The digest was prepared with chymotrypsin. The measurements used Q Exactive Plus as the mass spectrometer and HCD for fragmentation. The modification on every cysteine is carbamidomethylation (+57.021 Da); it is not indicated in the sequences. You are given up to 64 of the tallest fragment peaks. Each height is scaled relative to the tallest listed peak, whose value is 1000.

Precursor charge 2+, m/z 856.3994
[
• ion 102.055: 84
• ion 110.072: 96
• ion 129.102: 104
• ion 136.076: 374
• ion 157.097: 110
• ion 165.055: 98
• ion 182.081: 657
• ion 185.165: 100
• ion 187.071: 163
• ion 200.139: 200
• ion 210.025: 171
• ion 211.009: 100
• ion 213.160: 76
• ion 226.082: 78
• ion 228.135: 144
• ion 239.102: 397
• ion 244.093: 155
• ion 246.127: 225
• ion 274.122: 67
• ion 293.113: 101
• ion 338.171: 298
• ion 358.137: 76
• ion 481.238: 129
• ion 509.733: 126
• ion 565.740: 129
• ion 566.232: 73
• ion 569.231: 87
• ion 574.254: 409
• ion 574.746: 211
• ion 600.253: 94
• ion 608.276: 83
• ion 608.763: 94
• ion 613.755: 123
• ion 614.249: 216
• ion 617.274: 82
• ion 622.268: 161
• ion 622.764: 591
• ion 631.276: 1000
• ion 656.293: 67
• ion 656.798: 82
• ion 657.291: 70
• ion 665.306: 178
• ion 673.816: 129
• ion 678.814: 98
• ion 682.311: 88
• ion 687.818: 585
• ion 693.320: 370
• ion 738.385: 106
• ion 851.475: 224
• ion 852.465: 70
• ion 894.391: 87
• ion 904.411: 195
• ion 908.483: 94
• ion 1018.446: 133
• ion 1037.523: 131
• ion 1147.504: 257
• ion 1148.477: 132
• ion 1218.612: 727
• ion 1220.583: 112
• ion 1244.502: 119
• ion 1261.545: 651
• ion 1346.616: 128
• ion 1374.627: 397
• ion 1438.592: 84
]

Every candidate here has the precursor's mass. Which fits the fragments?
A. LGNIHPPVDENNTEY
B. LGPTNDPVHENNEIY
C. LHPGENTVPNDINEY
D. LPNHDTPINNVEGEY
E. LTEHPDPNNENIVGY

E fits best.

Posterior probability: 99%
Marked peaks: b11++ = 631.276; y1+ = 182.081; b11+ = 1261.545; b11-NH3++ = 622.764; b12++ = 687.818; b10++ = 574.254; b12+ = 1374.627; y2+ = 239.102; imm. Y = 136.076; b6+ = 693.320; y3+ = 338.171; b10+ = 1147.504; internal NI-CO = 200.139; b8+ = 904.411; b11-H2O++ = 622.268; internal NE = 244.093; internal NI = 228.135; b4+ = 481.238; b10-NH3++ = 565.740; b9++ = 509.733; internal VG = 157.097; internal VG-CO = 129.102; internal IV-CO = 185.165; b12-H2O++ = 678.814; imm. H = 110.072; internal PNNENI = 682.311; internal PNNEN = 569.231; imm. E = 102.055; internal NE-H2O = 226.082; internal IV = 213.160; internal NNE = 358.137